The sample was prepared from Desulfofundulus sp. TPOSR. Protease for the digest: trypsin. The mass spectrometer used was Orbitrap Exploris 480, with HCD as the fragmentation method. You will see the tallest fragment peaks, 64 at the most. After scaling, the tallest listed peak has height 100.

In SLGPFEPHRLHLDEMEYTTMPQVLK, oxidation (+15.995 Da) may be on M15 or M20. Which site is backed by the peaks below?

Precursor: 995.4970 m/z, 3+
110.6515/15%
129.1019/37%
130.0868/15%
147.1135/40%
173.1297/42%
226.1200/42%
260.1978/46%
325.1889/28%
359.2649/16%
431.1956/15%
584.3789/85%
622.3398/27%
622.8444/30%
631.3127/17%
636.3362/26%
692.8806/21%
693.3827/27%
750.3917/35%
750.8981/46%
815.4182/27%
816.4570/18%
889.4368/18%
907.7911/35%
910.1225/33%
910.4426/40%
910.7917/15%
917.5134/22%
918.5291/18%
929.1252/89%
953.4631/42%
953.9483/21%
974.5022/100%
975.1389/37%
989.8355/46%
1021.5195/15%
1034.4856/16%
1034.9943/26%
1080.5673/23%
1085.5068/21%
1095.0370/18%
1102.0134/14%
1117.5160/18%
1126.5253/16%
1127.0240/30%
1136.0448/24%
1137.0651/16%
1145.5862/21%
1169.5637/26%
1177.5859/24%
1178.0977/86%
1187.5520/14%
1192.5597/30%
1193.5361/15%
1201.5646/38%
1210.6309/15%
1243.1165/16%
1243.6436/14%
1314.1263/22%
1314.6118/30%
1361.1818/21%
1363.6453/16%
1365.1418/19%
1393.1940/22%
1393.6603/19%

Fits M15, not M20: y7 at 816.4570, y8 at 917.5134 and y9 at 1080.5673. With the modification at M15, the peptide reads SLGPFEPHRLHLDEM(+15.99)EYTTMPQVLK.

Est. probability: 0.99
Fragment assignments: y1 at 147.1135; y2 at 260.1978; y3 at 359.2649; y5 at 584.3789; y7 at 816.4570; y8 at 917.5134; y9 at 1080.5673; y19(2+) at 1177.5859; b6 at 631.3127; b9 at 1021.5195; b11(2+) at 636.3362; b12(2+) at 692.8806; b13(2+) at 750.3917; b17(2+) at 1034.4856; y1-H2O at 129.1019; y1-NH3 at 130.0868; y19-CH4SO(2+) at 1145.5862; b19-H2O(2+) at 1126.5253; b19-NH3(2+) at 1127.0240; a2 at 173.1297; parent-NH3(3+) at 989.8355; internal PQV at 325.1889; internal GPFE at 431.1956; b12(2+)+i at 693.3827; b13(2+)+i at 750.8981; b17(2+)+i at 1034.9943